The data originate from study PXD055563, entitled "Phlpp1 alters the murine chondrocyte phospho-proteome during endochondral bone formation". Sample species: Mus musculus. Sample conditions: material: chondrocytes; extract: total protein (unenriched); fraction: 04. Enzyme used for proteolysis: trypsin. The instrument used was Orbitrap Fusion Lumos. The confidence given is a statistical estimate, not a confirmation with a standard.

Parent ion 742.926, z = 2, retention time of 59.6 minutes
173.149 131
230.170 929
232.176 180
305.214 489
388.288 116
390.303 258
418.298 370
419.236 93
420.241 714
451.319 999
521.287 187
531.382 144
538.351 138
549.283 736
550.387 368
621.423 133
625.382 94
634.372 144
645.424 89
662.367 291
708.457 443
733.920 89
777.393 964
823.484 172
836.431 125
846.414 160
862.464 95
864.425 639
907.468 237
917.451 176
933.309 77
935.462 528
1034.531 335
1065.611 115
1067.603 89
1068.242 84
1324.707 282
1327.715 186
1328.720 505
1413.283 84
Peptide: (+304.21)-DEIDSAVK(+304.21)
Conf.: secure
PTMs: a TMTpro tag on the N-terminus and a TMTpro tag on K8
Formula: C52[13C]14H111N11[15N]4O22
Monoisotopic mass: 1483.8379 Da
Matched intensity: 67%
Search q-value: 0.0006
Peak identities:
305.214: cleaved tag
420.241: b1
451.319: y1
521.287: a2
549.283: b2
550.387: y2
621.423: y3
634.372: a3
662.367: b3
708.457: y4
733.920: precursor-H2O++
777.393: b4
823.484: y5
836.431: a5
846.414: b5-H2O
864.425: b5
907.468: a6
917.451: b6-H2O
935.462: b6
1034.531: b7
1065.611: y7